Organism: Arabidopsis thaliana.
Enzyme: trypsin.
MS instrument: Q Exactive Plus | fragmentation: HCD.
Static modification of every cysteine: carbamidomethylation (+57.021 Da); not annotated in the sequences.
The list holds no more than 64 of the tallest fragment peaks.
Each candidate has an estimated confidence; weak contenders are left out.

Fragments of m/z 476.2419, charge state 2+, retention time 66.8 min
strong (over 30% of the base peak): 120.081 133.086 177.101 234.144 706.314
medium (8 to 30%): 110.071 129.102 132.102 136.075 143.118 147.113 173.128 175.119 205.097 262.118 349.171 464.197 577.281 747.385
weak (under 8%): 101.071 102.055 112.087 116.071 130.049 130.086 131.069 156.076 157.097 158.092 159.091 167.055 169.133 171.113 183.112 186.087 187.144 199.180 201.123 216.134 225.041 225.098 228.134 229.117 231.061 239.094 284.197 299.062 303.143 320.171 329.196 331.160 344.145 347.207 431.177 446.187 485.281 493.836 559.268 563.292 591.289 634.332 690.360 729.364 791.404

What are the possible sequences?
GFGIIDDSK
Chance of being right: 99%
Other possibilities: nothing close

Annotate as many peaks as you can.
imm. F = 120.08, y1-H2O = 129.10, y1-NH3 = 130.09, GI-CO internal = 143.12, y1 = 147.11, GI internal = 171.11, a2 = 177.10, ID-CO internal = 201.12, b2 = 205.10, y2-H2O = 216.13, ID internal = 229.12, DD internal = 231.06, y2 = 234.14, b3 = 262.12, GII internal = 284.20, y3-H2O = 331.16, IDD internal = 344.15, y3 = 349.17, IDDS internal = 431.18, y4-H2O = 446.19, y4 = 464.20, y5-H2O = 559.27, y5 = 577.28, y6 = 690.36, y7 = 747.39